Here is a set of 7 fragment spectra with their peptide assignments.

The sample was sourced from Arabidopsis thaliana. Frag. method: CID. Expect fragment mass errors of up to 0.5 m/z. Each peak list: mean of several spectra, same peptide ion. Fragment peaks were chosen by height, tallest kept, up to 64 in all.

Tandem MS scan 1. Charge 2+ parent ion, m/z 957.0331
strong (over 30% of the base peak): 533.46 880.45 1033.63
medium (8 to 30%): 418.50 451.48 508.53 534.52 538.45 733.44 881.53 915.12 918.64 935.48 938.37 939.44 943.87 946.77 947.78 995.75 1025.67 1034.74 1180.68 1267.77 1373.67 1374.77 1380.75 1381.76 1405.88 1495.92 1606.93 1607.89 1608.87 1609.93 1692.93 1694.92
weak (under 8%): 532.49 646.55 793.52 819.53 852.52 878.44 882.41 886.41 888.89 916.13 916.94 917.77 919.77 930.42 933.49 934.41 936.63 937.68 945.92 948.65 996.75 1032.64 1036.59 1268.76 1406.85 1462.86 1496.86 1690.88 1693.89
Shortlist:
1. (itraq8)-IDISGQN(deam)SWVGK(itraq8) (secure)
Modifications: an iTRAQ 8-plex tag on the N-terminus, deamidation on N7 and an iTRAQ 8-plex tag on K12; Chemical formula: C71[13C]14H137N21[15N]2O26; Source protein: Triosephosphate isomerase, chloroplastic (TIM, Q9SKP6); Position in protein: 119-130; Protein's organism: Arabidopsis thaliana
Annotated peaks:
  418.50 b1
  451.48 y1
  508.53 y2
  533.46 b2
  534.52 b2 13C
  646.55 b3
  733.44 b4
  793.52 y4
  880.45 y5
  881.53 y5 13C
  918.64 b6
  919.77 b6 13C
  995.75 y6
  996.75 y6 13C
  1033.63 b7
  1034.74 b7 13C
  1180.68 y8
  1267.77 y9
  1268.76 y9 13C
  1380.75 y10
  1381.76 y10 13C
  1405.88 b10
  1406.85 b10 13C
  1462.86 b11
  1495.92 y11
  1496.86 y11 13C

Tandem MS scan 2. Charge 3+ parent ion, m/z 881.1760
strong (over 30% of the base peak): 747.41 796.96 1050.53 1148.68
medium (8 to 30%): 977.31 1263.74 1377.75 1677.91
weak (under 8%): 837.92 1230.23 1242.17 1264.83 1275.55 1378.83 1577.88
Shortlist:
1. (itraq8)-K(itraq8)LDVLSNDVFVNALVSSGR (probable)
Modifications: an iTRAQ 8-plex tag on the N-terminus and an iTRAQ 8-plex tag on K1; Chemical formula: C103[13C]14H197N31[15N]2O35; Source protein: Fructose-1,6-bisphosphatase, cytosolic (CYFBP, Q9MA79); Position in protein: 75-93; Protein's organism: Arabidopsis thaliana
Annotated peaks:
  747.41 b8++
  796.96 b9++
  977.31 b12++
  1148.68 y11
  1263.74 y12
  1264.83 b6
  1377.75 y13
  1577.88 y15

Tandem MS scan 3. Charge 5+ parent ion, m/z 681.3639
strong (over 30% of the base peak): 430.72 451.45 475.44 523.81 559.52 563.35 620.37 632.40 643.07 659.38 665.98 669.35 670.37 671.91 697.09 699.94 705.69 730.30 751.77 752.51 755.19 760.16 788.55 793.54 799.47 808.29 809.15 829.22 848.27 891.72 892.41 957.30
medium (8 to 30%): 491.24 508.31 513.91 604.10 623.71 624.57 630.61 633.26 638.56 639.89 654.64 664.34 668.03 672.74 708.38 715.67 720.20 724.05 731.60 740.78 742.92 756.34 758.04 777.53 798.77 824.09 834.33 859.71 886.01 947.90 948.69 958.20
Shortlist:
1. (itraq8)-GLPASPGAAVGQVVFTAEEAEAWHSQGK(itraq8) (secure)
Modifications: an iTRAQ 8-plex tag on the N-terminus and an iTRAQ 8-plex tag on K28; Chemical formula: C138[13C]14H236N40[15N]2O46; Source protein: Pyruvate, phosphate dikinase 1, chloroplastic (PPDK, O23404); Position in protein: 485-512; Protein's organism: Arabidopsis thaliana
Annotated peaks:
  451.45 y1
  491.24 y2-NH3
  508.31 y2
  730.30 b5
  755.19 b14++
  760.16 y18+++
  947.90 y14++

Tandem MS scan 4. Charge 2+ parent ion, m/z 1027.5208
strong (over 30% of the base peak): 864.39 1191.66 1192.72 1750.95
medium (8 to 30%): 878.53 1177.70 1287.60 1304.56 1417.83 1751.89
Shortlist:
1. (itraq8)-GSSTIQEALPEGFEER (probable)
Modifications: an iTRAQ 8-plex tag on the N-terminus; Chemical formula: C81[13C]7H140N23[15N]O32
Annotated peaks:
  878.53 b6
  1191.66 b9
  1192.72 b9 13C
  1287.60 y11-NH3
  1304.56 y11
  1417.83 b11 or y12
  1750.95 b14
  1751.89 b14 13C

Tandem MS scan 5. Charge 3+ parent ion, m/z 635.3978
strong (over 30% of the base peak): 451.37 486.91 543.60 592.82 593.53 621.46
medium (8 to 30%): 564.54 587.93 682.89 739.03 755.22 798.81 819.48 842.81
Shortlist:
1. (itraq8)-ERPIGDLVVGLK(itraq8) (secure)
Modifications: an iTRAQ 8-plex tag on the N-terminus and an iTRAQ 8-plex tag on K12; Chemical formula: C72[13C]14H150N22[15N]2O23; Source protein: 3-phosphoshikimate 1-carboxyvinyltransferase, chloroplastic (At2g45300, P05466); Position in protein: 206-217; Protein's organism: Arabidopsis thaliana
Annotated peaks:
  451.37 y1
  486.91 b6++
  543.60 b7++
  564.54 y2
  592.82 b8++
  621.46 y3
  819.48 y5

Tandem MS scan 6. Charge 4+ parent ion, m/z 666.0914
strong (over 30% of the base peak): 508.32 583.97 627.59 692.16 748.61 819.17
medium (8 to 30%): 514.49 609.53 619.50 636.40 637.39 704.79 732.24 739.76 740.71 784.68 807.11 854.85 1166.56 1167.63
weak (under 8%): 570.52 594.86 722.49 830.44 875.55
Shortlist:
1. (itraq8)-SWGVDDMALENLFNEQGK(itraq8) (probable)
Modifications: an iTRAQ 8-plex tag on the N-terminus and an iTRAQ 8-plex tag on K18; Chemical formula: C103[13C]14H181N29[15N]2O37S; Source protein: 29 kDa ribonucleoprotein, chloroplastic (CP29A, Q43349); Position in protein: 265-282; Protein's organism: Arabidopsis thaliana
Annotated peaks:
  508.32 y2
  570.52 y7++
  583.97 b8++
  619.50 y3-NH3
  627.59 y8++
  636.40 y3
  637.39 y3 13C
  692.16 y9++
  704.79 b10++
  748.61 y10++
  1166.56 b8
  1167.63 b8 13C

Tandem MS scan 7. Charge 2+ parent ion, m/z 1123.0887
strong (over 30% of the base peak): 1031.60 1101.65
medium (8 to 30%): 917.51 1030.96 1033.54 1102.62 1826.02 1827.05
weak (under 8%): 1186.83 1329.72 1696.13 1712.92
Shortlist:
1. (itraq8)-DIQQQLAIPNWEQAMR (probable)
Modifications: an iTRAQ 8-plex tag on the N-terminus; Chemical formula: C91[13C]7H157N28[15N]O29S; Source protein: Acetolactate synthase, chloroplastic (ALS, P17597); Position in protein: 257-272; Protein's organism: Arabidopsis thaliana
Annotated peaks:
  917.51 b5
  1031.60 y8
  1101.65 b7
  1102.62 b7 13C
  1186.83 a8
  1712.92 y14
  1826.02 y15
  1827.05 y15 13C